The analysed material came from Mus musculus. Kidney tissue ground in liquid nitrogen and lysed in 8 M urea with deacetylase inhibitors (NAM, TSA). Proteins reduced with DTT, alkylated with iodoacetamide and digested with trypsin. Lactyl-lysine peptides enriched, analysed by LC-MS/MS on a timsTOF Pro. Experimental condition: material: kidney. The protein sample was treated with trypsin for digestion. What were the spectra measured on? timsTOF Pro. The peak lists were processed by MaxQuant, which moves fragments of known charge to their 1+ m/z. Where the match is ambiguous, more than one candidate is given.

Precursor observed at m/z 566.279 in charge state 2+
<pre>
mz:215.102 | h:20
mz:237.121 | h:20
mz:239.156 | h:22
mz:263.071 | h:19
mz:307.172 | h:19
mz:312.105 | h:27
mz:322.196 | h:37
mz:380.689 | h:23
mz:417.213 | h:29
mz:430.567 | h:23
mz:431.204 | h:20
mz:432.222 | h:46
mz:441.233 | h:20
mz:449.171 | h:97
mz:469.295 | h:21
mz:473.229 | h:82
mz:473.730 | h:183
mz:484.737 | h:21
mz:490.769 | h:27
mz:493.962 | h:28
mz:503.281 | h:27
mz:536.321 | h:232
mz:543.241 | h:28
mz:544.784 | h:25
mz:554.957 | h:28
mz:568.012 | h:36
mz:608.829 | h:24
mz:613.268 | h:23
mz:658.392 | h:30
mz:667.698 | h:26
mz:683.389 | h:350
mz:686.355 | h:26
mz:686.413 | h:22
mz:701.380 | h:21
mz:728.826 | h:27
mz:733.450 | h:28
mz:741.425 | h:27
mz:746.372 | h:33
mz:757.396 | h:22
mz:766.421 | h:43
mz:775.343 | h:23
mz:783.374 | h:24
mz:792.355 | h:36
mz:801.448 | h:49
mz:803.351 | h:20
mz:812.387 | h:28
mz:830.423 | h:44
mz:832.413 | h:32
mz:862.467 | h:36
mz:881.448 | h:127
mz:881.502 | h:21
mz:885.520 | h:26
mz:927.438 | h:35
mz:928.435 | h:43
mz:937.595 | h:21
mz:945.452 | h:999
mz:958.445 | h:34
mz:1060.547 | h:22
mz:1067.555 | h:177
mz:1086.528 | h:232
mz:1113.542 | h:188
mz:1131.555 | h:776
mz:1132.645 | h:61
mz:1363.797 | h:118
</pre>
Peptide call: SVDM(+15.99)FK(+86.04)FR (90%)
PTMs: oxidation on M4 and hydroxyisobutyrylation on K6
Molecular formula: C51H78N12O15S
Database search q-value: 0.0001
From protein: Acetyl-coenzyme A thioesterase (Acot12, Q9DBK0)
Protein positions: 230-237
Measured neutral mass: 1130.543 Da
Fragment annotation:
* 945.452 = y(6)
* 1131.555 = precursor
* 683.389 = y(4)
* 536.321 = y(3)
* 881.448 = y(6)-CH4SO
* 449.171 = b(4)
* 473.229 = y(6)²⁺
* 830.423 = y(5)
* 766.421 = y(5)-CH4SO
* 792.355 = b(6)-H2O
* 927.438 = y(6)-H2O
* 746.372 = b(6)-CH4SO
* 441.233 = y(6)-CH4SO²⁺